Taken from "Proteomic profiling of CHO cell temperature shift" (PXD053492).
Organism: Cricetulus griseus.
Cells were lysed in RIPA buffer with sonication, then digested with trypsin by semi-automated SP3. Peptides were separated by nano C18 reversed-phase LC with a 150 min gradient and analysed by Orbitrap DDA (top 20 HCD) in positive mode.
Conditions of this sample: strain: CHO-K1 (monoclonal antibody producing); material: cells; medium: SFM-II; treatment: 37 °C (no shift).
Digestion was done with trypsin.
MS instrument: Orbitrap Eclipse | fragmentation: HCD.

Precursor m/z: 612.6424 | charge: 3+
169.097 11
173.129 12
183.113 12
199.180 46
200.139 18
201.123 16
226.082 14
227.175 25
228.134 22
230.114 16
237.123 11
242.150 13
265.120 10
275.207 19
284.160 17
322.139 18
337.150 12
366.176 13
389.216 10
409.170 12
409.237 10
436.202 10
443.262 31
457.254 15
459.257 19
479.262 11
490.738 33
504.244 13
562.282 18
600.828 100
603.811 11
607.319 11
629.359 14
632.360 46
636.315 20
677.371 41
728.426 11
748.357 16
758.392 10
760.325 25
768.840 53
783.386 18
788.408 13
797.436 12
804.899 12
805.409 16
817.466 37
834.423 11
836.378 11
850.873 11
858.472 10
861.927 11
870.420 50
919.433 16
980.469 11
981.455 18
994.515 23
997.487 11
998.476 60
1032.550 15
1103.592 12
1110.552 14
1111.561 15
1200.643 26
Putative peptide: INLANC[Carbamidomethyl]ISHQVEPANR [90%]
Calculated mass: 1834.9108 Da
Precursor mass error: -3.0 ppm
Matched intensity: 7%
Bond coverage: 4 of 15
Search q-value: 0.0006
Order not shown by the fragments: A4-E12, P13-R16
Annotation:
169.097 11 ?
173.129 12 ?
183.113 12 ?
199.180 46 ?
200.139 18 a2
201.123 16 ?
226.082 14 ?
227.175 25 ?
228.134 22 b2
230.114 16 ?
237.123 11 ?
242.150 13 ?
265.120 10 ?
275.207 19 ?
284.160 17 ?
322.139 18 ?
337.150 12 ?
366.176 13 ?
389.216 10 ?
409.170 12 ?
409.237 10 ?
436.202 10 ?
443.262 31 ?
457.254 15 y4
459.257 19 ?
479.262 11 ?
490.738 33 ?
504.244 13 ?
562.282 18 ?
600.828 100 ?
603.811 11 ?
607.319 11 ?
629.359 14 ?
632.360 46 ?
636.315 20 ?
677.371 41 ?
728.426 11 ?
748.357 16 y13(2+)
758.392 10 ?
760.325 25 ?
768.840 53 ?
783.386 18 ?
788.408 13 ?
797.436 12 ?
804.899 12 y14(2+)
805.409 16 ?
817.466 37 ?
834.423 11 ?
836.378 11 ?
850.873 11 ?
858.472 10 ?
861.927 11 y15(2+)
870.420 50 ?
919.433 16 ?
980.469 11 ?
981.455 18 ?
994.515 23 ?
997.487 11 ?
998.476 60 ?
1032.550 15 ?
1103.592 12 ?
1110.552 14 ?
1111.561 15 ?
1200.643 26 ?